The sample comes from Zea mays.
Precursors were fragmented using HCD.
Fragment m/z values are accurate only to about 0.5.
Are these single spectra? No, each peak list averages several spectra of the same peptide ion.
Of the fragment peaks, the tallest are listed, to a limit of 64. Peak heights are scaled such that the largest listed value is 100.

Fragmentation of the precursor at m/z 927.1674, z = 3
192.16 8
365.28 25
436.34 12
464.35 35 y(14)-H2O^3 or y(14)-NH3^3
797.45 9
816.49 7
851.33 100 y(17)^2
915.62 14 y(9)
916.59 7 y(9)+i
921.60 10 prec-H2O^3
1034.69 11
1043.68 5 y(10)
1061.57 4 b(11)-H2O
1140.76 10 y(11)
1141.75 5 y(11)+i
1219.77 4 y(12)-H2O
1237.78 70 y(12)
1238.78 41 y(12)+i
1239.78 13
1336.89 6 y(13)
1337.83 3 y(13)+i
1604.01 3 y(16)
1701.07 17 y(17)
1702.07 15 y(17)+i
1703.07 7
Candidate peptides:
1. YTPSATNSSAVPPVAVPPKPTADTILGK, 90%
Elemental formula: C125H203N31O40 | Monoisotopic mass: 2778.4804 Da | Matched intensity: 79% | Source protein: Calcium-dependent protein kinase 2 (CPK2, P49101) | Location: 29-56 | Organism: Zea mays